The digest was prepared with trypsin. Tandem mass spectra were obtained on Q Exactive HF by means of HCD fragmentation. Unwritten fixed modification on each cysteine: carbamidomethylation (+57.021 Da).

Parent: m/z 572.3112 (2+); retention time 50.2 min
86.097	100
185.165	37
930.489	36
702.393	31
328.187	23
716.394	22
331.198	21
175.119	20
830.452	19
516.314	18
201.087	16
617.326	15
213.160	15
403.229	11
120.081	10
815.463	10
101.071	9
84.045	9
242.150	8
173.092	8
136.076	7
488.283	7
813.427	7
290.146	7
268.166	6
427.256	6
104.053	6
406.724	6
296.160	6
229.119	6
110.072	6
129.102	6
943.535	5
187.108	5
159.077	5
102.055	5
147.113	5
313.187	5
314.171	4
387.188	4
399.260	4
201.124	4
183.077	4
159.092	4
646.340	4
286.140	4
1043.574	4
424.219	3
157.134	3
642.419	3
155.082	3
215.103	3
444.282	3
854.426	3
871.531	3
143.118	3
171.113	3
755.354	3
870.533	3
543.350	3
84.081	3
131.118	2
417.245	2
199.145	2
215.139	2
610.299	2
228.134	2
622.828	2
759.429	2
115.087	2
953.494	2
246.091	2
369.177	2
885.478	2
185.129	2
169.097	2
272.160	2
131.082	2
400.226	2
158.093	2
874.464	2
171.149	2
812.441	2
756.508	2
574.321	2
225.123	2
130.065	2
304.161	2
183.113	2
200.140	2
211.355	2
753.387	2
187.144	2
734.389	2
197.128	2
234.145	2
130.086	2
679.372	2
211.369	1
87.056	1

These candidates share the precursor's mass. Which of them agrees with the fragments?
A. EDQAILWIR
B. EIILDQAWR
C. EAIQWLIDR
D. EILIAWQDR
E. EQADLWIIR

Option: C; peptide: EAIQWLIDR. b and y ions matched to peaks: 1 for A, 1 for B, 9 for C, 2 for D and 2 for E.

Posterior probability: 99%
Marked peaks:
86.097	immonium L/I
702.393	y5
175.119	y1
830.452	y6
516.314	y4
201.087	b2
403.229	y3
101.071	immonium Q
84.045	immonium E-18
242.150	IQ internal
173.092	a2
813.427	y6-17
290.146	y2
406.724	y6-18(2+)
296.160	b3-18
229.119	ID internal
943.535	y7
102.055	a1
313.187	AIQ internal
314.171	b3
201.124	ID-28 internal
183.077	b2-18
159.092	immonium W
424.219	b4-18
157.134	AI-28 internal
610.299	b5-18
185.129	AI internal
158.093	y1-17
812.441	y6-18